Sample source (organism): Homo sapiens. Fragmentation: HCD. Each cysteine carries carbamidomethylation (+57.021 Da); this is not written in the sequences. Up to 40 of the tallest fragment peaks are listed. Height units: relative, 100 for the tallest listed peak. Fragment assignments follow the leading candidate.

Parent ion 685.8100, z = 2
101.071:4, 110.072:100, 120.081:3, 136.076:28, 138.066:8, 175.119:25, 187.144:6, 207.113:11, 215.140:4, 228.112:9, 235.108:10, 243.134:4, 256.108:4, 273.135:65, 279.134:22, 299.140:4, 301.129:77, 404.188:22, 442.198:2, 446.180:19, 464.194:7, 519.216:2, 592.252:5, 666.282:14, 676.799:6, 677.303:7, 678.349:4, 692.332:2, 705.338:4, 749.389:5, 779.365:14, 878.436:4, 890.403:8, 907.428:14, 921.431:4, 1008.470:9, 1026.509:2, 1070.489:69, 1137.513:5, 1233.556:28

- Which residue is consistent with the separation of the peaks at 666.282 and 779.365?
  The spacing comes out at 113.083. That corresponds to leucine or isoleucine (L/I), residue mass 113.084.

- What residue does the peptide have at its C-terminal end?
  Arginine (R).

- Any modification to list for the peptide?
  No, none.

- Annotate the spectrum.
  y1 +R 175.119
y3 +ND 404.188
y4 +D 519.216
y5 +F 666.282
y6 +L 779.365
y7 +Q 907.428
y8 +Y 1070.489
y9 +Y 1233.556
b2 +HY 301.129
b3 +Y 464.194
b4 +Q 592.252
b5 +L 705.338
y7-17 890.403
b3-18 446.180
a2 273.135
parent-18(2+) 676.799
parent-17(2+) 677.303
imm Q 101.071
imm H 110.072
imm F 120.081
imm Y 136.076

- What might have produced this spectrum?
  - HYYQLFDNDR (confident)

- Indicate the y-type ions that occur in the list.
  y1, y3, y4, y5, y6, y7, y8 and y9.